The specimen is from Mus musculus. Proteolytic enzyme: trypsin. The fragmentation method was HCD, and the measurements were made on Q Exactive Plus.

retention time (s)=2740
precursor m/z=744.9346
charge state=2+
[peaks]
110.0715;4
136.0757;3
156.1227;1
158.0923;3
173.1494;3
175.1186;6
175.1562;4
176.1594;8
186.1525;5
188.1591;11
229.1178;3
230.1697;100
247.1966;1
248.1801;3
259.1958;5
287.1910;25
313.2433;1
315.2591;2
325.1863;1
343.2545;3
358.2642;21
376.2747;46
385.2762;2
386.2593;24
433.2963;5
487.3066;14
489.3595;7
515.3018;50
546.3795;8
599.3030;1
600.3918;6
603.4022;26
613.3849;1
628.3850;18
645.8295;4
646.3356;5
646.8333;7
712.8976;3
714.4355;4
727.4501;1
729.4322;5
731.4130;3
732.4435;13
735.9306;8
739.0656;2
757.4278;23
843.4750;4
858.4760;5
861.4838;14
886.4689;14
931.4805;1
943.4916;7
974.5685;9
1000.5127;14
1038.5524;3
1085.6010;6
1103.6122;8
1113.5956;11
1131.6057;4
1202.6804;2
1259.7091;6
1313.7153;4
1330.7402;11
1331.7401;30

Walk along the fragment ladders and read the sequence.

The uncharged mass of the precursor at m/z 744.9346 (2+) is 1487.855 Da.

y ions, from the C-terminus, starting at water plus a proton (19.018):
y1 376.2747: +357.2569 = K(+229.16)
y2 489.3595: +113.0848 = L/I
y3 546.3795: +57.0200 = G
y4 603.4022: +57.0227 = G
y5 732.4435: +129.0413 = E
y6 861.4838: +129.0403 = E
y7 974.5685: +113.0847 = L/I
y8 1103.6122: +129.0437 = E
y9 1202.6804: +99.0682 = V
Delta (MH+ - last y): 286.18 = G with the terminal +229.16

The b-ion series, read from the N-terminus, with a start of 1.007 (one proton):
b1 287.1910: +286.1837 = G with the terminal +229.16
b2 386.2593: +99.0683 = V
b3 515.3018: +129.0425 = E
b4 628.3850: +113.0832 = L/I
b5 757.4278: +129.0428 = E
b6 886.4689: +129.0411 = E
b7 943.4916: +57.0227 = G
b8 1000.5127: +57.0211 = G
b9 1113.5956: +113.0829 = L/I
Mass difference, last b ion to MH+ minus H2O: 357.26 = K(+229.16)

The peptide matched here is (tmt)-GVEIEEGGIK(tmt); its mass is calculated as 1487.860 Da. The masses do not tell L from I, so that choice is not read from the ladders.

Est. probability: 99%
Labelled peaks: y1 +K(tmt) 376.2747, y2 +I 489.3595, y3 +G 546.3795, y4 +G 603.4022, y5 +E 732.4435, y6 +E 861.4838, y7 +I 974.5685, y8 +E 1103.6122, y9 +V 1202.6804, b1 +(tmt)-G 287.1910, b2 +V 386.2593, b3 +E 515.3018, b4 +I 628.3850, b5 +E 757.4278, b6 +E 886.4689, b7 +G 943.4916, b8 +G 1000.5127, b9 +I 1113.5956, y5-H2O 714.4355, y6-H2O 843.4750, y8-H2O 1085.6010, a1 259.1958, a2 358.2642, a3 487.3066, a4 600.3918, a5 729.4322, a6 858.4760, precursor-H2O 2+ 735.9306, int. VE 229.1178, cleaved tag 230.1697